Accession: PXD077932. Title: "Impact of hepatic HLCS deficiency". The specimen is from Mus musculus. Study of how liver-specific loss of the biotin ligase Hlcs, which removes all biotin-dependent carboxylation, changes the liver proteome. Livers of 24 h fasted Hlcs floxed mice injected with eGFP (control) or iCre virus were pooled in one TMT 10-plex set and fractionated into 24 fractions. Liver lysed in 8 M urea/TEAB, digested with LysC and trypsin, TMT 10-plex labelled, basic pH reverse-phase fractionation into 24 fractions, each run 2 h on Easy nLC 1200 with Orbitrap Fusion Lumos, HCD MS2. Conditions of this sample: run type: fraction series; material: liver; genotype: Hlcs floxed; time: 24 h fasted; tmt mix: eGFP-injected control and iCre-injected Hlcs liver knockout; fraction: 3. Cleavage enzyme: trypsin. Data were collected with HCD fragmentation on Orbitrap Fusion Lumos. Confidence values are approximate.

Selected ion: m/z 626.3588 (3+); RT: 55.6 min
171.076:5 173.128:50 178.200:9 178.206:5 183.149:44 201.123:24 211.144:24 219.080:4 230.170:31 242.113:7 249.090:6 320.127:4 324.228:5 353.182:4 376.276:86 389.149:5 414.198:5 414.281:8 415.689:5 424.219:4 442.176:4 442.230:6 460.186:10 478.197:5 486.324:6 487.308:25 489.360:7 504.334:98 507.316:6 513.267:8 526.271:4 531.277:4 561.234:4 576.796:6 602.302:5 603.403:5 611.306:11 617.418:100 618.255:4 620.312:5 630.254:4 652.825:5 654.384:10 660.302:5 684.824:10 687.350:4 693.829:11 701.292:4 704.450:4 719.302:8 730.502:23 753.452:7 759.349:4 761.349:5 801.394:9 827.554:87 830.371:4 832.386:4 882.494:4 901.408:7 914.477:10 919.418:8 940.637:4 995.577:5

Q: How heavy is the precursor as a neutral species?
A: Result 1876.055 Da; calc: (m/z − 1.00728) × 3.

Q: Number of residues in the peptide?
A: 16 residues in total.

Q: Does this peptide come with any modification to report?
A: Yes. Present: oxidation on M7 and a TMT 6/10/11-plex tag on K16.

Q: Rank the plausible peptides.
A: TVTSAAM[Oxidation]TSALPIIQK[TMT6plex]
Assignment confidence: confident
Other candidates: none

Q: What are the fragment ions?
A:
376.28	y1+
504.33	y2+
617.42	y3+
730.50	y4+
827.55	y5+
414.28	y5++
940.64	y6+
201.12	b2+
531.28	b6+
486.32	y2-H2O+
487.31	y2-NH3+
442.23	b5-H2O+
513.27	b6-H2O+
660.30	b7-H2O+
761.35	b8-H2O+
919.42	b10-H2O+
173.13	a2+
183.15	internal LP-CO
211.14	internal LP
219.08	internal AM[Oxidation]
249.09	internal M[Oxidation]T
320.13	internal AM[Oxidation]T
324.23	internal LPI
230.17	whole tag